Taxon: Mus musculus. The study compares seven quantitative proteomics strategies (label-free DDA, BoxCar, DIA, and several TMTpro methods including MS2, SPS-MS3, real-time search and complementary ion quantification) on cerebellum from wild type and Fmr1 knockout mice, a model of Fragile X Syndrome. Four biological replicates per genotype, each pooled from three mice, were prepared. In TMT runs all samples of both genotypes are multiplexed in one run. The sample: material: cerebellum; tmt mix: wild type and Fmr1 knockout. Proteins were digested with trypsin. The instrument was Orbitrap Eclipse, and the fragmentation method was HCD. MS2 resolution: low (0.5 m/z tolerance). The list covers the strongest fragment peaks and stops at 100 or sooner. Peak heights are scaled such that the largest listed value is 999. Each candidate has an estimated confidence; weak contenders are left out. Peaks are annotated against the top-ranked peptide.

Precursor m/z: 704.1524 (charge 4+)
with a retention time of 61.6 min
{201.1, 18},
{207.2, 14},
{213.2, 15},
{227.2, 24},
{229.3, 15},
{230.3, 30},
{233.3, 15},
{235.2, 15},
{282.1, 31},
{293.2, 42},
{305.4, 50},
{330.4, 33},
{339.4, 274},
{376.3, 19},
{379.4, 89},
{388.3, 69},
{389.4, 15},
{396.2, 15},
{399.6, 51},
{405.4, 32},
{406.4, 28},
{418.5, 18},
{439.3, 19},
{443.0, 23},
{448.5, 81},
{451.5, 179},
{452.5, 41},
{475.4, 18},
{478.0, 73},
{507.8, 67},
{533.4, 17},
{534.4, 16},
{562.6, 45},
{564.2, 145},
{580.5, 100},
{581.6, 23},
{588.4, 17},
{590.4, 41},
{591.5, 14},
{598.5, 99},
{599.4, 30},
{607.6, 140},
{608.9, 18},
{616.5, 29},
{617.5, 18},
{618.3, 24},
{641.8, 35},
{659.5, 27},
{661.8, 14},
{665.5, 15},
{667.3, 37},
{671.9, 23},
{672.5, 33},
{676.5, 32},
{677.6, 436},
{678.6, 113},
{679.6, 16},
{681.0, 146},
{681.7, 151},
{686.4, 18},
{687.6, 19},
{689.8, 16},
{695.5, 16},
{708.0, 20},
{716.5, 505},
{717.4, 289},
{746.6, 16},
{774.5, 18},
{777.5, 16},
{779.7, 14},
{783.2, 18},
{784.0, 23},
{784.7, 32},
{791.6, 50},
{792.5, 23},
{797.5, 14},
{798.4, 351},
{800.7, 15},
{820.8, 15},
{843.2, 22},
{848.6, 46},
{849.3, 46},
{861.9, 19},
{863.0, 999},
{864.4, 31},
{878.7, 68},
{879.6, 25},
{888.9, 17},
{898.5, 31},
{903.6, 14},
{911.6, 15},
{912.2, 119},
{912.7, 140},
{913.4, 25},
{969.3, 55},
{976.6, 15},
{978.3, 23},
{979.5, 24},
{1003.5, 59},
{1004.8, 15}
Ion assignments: y1 451.5, y2 580.5, y3 677.6, y3++ 339.4, y4 791.6, y5 878.7, b4++ 564.2, b5++ 607.6, b6++ 681.0, b7++ 716.5, b8++ 798.4, b9++ 863.0, b10++ 912.2, y2-H2O 562.6, y3-H2O 659.5, y2 13C 581.6, y3 13C 678.6, y4 13C 792.5, y5 13C 879.6
Top hit: (+304.21)-FK(+304.21)EISFAYEVLSNPEK(+304.21) (0.99)
Modified residues: a TMTpro tag on the N-terminus, a TMTpro tag on K2 and a TMTpro tag on K16
Elemental formula: C113[13C]21H208N22[15N]6O36
Monoisotopic mass: 2812.5833 Da
Bonds covered: 12 of 15
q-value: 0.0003
Observed mass: 2812.580 Da
Order taken from the database: F1-I4